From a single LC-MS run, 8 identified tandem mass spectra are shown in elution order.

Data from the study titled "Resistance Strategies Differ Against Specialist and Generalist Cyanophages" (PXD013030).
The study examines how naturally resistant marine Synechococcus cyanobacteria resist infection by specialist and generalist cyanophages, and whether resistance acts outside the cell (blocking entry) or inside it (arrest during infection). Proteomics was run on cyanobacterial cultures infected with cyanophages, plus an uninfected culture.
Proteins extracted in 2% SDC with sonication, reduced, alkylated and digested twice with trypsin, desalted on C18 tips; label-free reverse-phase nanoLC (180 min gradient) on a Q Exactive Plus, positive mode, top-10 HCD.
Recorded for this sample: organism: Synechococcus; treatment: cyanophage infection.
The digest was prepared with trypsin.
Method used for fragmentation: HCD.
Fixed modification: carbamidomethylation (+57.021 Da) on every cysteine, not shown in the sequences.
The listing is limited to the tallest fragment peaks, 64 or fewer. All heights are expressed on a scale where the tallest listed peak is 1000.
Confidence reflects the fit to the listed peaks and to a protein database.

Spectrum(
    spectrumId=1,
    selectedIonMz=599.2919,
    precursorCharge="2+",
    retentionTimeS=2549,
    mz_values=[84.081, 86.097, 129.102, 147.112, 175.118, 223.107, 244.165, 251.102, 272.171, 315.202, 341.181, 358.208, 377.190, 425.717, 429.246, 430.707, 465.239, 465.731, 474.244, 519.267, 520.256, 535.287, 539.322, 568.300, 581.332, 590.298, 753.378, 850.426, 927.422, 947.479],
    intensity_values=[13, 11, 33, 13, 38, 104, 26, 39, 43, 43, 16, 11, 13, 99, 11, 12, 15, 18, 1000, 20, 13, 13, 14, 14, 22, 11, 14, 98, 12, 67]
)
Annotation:
* 474.24 = y9++
* 223.11 = a2
* 425.72 = y8++
* 850.43 = y8
* 947.48 = y9
* 251.10 = b2
* 175.12 = y1
* 465.73 = y9-NH3++
* 753.38 = y7
* 568.30 = y5
* 377.19 = y7++
Sequences that fit:
  SYPPGQHGQAR (0.99)
Monoisotopic mass: 1196.5687 Da
Intensity explained: 81%

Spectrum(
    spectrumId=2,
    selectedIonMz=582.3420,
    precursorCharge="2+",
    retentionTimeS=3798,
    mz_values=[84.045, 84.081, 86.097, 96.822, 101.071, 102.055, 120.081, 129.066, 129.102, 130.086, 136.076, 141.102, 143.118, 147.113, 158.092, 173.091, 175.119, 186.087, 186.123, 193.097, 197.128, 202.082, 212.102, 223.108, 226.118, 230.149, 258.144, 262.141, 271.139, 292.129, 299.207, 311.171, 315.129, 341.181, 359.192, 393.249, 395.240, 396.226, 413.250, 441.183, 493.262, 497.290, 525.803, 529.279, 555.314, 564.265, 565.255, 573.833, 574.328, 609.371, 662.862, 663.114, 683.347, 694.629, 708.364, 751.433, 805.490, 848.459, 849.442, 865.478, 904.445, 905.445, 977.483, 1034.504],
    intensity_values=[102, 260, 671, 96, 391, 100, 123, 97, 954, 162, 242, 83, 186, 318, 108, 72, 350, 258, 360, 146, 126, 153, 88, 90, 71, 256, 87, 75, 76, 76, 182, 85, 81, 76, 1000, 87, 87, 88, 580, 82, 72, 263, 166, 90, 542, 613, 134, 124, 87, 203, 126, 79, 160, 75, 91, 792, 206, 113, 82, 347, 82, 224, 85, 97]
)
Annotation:
* 359.19 = y3
* 129.10 = y1-H2O
* 751.43 = y7
* 86.10 = Imm-L/I
* 413.25 = b4
* 555.31 = y5
* 186.12 = GK internal
* 865.48 = y8
* 147.11 = y1
* 497.29 = y9++
* 84.08 = Imm-K-NH3
* 805.49 = b8
* 609.37 = b6
* 143.12 = a2
* 299.21 = b3
* 525.80 = y10++
* 130.09 = y1-NH3
* 197.13 = PV internal
* 573.83 = precursor-NH3++
* 848.46 = y8-NH3
* 396.23 = b4-NH3
* 212.10 = NP internal
* 395.24 = b4-H2O
* 393.25 = PVPV internal
* 311.17 = NPV internal
* 341.18 = y3-H2O
* 262.14 = y2
Sequences that fit:
  IGKNPVPVPDK (0.99)
Monoisotopic mass: 1162.6710 Da
Intensity explained: 61%

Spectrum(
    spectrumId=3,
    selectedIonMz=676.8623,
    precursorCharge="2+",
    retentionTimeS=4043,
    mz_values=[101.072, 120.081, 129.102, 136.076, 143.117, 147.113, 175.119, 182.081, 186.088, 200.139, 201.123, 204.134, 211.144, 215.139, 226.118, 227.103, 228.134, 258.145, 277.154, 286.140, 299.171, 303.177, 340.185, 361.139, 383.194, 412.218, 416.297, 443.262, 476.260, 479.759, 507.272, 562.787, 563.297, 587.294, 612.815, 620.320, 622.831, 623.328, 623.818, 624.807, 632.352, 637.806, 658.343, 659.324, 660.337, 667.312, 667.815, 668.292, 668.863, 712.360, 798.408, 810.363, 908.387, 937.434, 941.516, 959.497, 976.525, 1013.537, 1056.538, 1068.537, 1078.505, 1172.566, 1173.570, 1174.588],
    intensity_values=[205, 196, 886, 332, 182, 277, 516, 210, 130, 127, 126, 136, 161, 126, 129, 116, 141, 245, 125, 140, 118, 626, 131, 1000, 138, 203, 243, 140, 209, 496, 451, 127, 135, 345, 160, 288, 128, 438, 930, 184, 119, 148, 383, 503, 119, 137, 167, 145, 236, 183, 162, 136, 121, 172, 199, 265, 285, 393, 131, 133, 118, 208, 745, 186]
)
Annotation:
* 129.10 = y1-H2O
* 507.27 = y8++
* 1013.54 = y8
* 620.32 = y10++
* 147.11 = y1
* 416.30 = y3
* 101.07 = Imm-Q
* 937.43 = b8
* 211.14 = b2
* 340.19 = b3
* 562.79 = y9-H2O++
Sequences that fit:
  LPEPQQEDLRK (0.90)
Monoisotopic mass: 1351.7096 Da
Intensity explained: 20%

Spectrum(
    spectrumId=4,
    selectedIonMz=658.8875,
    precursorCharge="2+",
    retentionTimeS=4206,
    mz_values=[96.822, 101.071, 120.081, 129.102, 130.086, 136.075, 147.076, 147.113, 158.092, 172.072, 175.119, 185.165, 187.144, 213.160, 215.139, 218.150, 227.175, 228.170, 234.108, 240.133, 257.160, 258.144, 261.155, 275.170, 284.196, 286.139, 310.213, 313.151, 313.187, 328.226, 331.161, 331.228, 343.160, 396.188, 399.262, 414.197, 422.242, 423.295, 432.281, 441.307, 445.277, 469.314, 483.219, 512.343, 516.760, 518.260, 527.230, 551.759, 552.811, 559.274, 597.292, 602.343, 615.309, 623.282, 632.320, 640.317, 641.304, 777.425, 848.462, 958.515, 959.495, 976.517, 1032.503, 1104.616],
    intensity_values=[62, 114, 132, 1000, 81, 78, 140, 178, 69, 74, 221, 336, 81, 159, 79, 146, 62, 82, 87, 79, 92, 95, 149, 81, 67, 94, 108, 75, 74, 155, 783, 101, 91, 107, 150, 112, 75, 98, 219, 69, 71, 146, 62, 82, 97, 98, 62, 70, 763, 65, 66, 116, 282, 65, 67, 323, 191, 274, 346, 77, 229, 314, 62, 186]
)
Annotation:
* 129.10 = y1-H2O
* 552.81 = y10++
* 848.46 = y8
* 185.17 = a2
* 976.52 = y9
* 777.43 = y7
* 959.50 = y9-NH3
* 1104.62 = y10
* 147.11 = y1
* 213.16 = b2
* 469.31 = b4
* 120.08 = Imm-F
* 602.34 = y11++
* 101.07 = Imm-Q
* 258.14 = y2-NH3
* 257.16 = y2-H2O
* 275.17 = y2
* 130.09 = y1-NH3
* 422.24 = y3
Sequences that fit:
  IVKQAGGQLFQK (0.99)
Monoisotopic mass: 1315.7612 Da
Intensity explained: 46%

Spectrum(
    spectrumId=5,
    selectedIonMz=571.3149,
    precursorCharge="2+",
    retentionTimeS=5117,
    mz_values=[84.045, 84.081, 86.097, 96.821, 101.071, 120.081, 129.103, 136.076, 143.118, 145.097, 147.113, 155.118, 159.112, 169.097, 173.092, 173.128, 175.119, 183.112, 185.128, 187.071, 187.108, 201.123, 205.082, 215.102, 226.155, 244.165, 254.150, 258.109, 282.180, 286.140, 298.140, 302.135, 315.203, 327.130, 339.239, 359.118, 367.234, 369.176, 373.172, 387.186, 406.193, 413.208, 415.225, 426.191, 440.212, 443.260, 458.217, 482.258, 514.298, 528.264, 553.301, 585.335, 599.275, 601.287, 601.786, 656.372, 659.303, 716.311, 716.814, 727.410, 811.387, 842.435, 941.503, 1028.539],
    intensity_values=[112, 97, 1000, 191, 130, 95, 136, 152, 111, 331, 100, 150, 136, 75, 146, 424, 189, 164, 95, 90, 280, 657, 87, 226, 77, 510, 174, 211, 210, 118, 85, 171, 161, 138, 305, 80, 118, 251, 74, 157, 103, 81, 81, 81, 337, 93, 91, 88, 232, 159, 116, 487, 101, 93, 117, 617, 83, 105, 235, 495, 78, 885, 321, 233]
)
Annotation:
* 86.10 = Imm-L/I
* 842.44 = y9
* 201.12 = b2
* 656.37 = y7
* 244.17 = y2
* 727.41 = y8
* 585.34 = y6
* 173.13 = a2
* 941.50 = y10
* 187.11 = SV internal
* 1028.54 = y11
* 514.30 = y5
* 215.10 = VD internal
* 258.11 = DAA internal
* 282.18 = b3-H2O
* 302.14 = SVD internal
* 183.11 = b2-H2O
* 315.20 = y3
* 159.11 = SV-CO internal
* 129.10 = y1-H2O
* 101.07 = Imm-Q
* 286.14 = VDA internal
* 84.05 = Imm-Q-NH3
* 147.11 = y1
* 84.08 = Imm-K-NH3
* 443.26 = y4
* 187.07 = DA internal
* 413.21 = y9-NH3++
* 226.16 = y2-H2O
* 169.10 = AP internal
* 373.17 = SVDA internal
Sequences that fit:
  LSVDAAAAQAPK (0.99)
Monoisotopic mass: 1140.6139 Da
Intensity explained: 65%

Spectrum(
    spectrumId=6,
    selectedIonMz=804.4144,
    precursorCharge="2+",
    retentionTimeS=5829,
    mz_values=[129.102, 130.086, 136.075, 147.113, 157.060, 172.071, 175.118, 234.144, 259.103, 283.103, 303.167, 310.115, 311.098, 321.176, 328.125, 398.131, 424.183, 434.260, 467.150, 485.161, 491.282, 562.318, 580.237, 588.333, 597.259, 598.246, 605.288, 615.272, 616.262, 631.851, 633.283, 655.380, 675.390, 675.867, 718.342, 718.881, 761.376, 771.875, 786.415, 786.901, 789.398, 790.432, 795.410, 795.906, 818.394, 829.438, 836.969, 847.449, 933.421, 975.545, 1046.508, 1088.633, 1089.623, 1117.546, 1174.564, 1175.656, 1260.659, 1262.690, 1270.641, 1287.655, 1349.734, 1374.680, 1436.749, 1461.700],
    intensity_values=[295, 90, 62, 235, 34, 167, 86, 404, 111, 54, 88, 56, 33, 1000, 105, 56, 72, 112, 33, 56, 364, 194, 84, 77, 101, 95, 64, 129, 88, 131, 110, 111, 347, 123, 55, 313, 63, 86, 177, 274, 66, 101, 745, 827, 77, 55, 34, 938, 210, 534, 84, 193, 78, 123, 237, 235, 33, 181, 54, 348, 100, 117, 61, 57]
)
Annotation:
* 321.18 = y3
* 847.45 = y9
* 795.91 = precursor-NH3++
* 795.41 = precursor-H2O++
* 975.55 = y10
* 234.14 = y2
* 491.28 = y5
* 1287.66 = b14
* 718.88 = y15++
* 129.10 = y1-H2O
* 1174.56 = b13
* 147.11 = y1
* 1175.66 = y12
* 933.42 = b10
* 562.32 = y6
* 1088.63 = y11
* 1262.69 = y13
* 172.07 = b2
* 631.85 = y13++
* 615.27 = b7-H2O
* 1117.55 = b12
* 1374.68 = b15
* 434.26 = y4
* 259.10 = b3
* 633.28 = b7
* 328.13 = b4-H2O
* 790.43 = y8
* 1349.73 = y14
* 130.09 = y1-NH3
* 616.26 = b7-NH3
* 303.17 = y3-H2O
* 1046.51 = b11
* 588.33 = y12++
* 818.39 = b9
* 605.29 = a7
* 761.38 = b8
* 1436.75 = y15
* 829.44 = y9-H2O
Sequences that fit:
  GNSSSSLKGDLAGISSK (0.99)
Monoisotopic mass: 1606.8162 Da
Intensity explained: 80%

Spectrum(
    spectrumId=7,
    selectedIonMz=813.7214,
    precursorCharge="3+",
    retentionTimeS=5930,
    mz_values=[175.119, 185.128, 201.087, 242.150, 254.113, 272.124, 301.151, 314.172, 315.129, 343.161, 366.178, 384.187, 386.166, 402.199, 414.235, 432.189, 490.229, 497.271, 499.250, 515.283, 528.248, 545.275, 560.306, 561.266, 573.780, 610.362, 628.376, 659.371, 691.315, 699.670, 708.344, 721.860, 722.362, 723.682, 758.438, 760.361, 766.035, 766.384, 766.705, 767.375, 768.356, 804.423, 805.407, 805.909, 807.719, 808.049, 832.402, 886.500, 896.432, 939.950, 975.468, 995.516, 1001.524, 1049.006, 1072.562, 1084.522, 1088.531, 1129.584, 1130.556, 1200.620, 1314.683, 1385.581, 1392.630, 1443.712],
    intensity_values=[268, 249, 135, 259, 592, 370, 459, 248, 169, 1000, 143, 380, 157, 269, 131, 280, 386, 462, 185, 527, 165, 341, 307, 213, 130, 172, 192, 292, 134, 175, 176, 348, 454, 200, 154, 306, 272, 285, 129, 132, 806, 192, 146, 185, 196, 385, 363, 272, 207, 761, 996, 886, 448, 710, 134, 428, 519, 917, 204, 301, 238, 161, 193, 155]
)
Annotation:
* 343.16 = b3
* 975.47 = y17++
* 768.36 = y13++
* 939.95 = y16++
* 1049.01 = y18++
* 254.11 = b2-H2O
* 1084.52 = y19++
* 490.23 = b4
* 808.05 = precursor-NH3+++
* 272.12 = b2
* 832.40 = y14++
* 760.36 = y7
* 766.04 = y20+++
* 175.12 = y1
* 561.27 = b5
* 896.43 = y15++
* 807.72 = precursor-H2O+++
* 699.67 = y18+++
* 573.78 = y10++
Sequences that fit:
  [Acetyl]-TQAFASQKPYETERDTASPNR (0.99)
Monoisotopic mass: 2438.1462 Da
Intensity explained: 41%

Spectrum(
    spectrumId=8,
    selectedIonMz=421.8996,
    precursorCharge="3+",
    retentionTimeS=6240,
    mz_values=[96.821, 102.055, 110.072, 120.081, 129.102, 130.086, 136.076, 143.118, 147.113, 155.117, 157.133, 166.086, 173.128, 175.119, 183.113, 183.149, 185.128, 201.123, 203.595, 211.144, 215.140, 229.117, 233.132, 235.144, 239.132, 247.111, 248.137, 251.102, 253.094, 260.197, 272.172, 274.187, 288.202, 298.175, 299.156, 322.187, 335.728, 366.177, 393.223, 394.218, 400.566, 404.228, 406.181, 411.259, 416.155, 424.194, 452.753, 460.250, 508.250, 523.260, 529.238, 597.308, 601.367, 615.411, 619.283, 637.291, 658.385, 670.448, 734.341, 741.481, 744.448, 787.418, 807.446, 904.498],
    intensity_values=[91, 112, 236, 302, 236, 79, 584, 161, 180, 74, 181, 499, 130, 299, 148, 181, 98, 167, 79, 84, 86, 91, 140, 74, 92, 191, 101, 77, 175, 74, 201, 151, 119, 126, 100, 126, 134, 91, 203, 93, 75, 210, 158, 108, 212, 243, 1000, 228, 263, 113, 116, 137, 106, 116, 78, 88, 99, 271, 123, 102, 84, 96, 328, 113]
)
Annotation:
* 452.75 = y8++
* 807.45 = y7
* 175.12 = y1
* 110.07 = Imm-H
* 460.25 = y4
* 404.23 = y7++
* 247.11 = b2
* 274.19 = y2
* 183.11 = b2-CH4SO
* 597.31 = y5
* 904.50 = y8
* 102.06 = Imm-E
* 299.16 = y5++
* 400.57 = precursor-CH4SO+++
Sequences that fit:
  VM[Oxidation]LPPLHGEVR (0.99)
Monoisotopic mass: 1262.6805 Da
Intensity explained: 31%
Another precursor seems to contribute: HGQTVAPSLILK, charge 3, m/z 421.92; its peaks: y1 147.11, y2 260.20, b4 424.19, b5 523.26, y6 670.45, y7 741.48